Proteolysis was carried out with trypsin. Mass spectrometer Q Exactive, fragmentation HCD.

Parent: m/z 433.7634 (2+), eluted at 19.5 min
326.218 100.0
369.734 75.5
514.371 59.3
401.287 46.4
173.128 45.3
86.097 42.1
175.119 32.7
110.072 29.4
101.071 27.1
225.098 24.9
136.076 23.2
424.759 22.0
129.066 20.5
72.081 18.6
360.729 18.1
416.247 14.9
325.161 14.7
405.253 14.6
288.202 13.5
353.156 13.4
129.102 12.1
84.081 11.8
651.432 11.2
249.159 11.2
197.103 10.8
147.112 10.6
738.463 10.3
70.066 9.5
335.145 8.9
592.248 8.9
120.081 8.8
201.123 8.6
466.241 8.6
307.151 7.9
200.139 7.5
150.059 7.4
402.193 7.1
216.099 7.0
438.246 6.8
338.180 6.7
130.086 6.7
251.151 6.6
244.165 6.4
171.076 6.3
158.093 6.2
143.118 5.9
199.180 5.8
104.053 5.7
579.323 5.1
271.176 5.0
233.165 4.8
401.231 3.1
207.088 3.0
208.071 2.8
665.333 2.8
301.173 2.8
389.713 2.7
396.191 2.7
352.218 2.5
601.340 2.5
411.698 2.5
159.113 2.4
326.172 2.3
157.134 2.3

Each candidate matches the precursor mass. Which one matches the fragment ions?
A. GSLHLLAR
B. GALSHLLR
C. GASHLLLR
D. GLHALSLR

C

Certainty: 99%
Assignments: y5²⁺ (326.218), y6²⁺ (369.734), y4 (514.371), y3 (401.287), immonium L/I (86.097), y1 (175.119), immonium H (110.072), a2 (101.071), int(SH) (225.098), precursor-H2O²⁺ (424.759), b2 (129.066), y6-H2O²⁺ (360.729), a4 (325.161), y7²⁺ (405.253), y2 (288.202), b4 (353.156), y5 (651.432), int(SH-CO) (197.103), y6 (738.463), b4-H2O (335.145), b5 (466.241), b3 (216.099), a5 (438.246), int(SHL) (338.180), int(HL) (251.151), y1-NH3 (158.093), b6 (579.323), y2-NH3 (271.176), int(SH-H2O) (207.088)